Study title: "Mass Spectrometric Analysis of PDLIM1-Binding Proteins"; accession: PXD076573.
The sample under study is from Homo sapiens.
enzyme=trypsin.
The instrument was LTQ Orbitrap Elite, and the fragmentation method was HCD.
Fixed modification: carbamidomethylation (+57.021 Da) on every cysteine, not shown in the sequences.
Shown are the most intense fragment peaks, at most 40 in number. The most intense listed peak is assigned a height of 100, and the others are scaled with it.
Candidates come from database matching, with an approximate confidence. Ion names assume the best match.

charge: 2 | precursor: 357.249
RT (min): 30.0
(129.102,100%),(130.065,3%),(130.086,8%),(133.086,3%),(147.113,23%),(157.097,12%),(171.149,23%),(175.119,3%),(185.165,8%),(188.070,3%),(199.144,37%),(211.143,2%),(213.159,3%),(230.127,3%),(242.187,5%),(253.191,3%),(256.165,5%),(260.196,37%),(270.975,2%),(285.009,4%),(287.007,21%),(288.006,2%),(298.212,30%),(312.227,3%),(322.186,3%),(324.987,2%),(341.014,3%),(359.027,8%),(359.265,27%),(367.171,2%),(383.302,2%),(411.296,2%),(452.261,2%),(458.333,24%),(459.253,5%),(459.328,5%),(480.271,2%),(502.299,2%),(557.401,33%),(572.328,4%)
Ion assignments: 129.102 [a2], 130.086 [y1-17], 147.113 [y1], 157.097 [b2], 171.149 [int(VV-28)], 185.165 [int(VI-28)], 199.144 [int(VV)], 213.159 [int(VI)], 242.187 [y2-18], 256.165 [b3], 260.196 [y2], 298.212 [int(VVV)], 312.227 [int(VVI)], 359.265 [y3], 411.296 [int(VVVI)], 458.333 [y4], 557.401 [y5]
Putative IDs:
1. GVVVVIK	99%
Chemical formula: C34H64N8O8
Matched intensity: 81%
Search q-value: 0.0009
Source protein: Large ribosomal subunit protein eL28 (RPL28, P46779)
Position in protein: 59-65
Measured neutral mass: 712.483 Da
Order taken from the database: G1-V2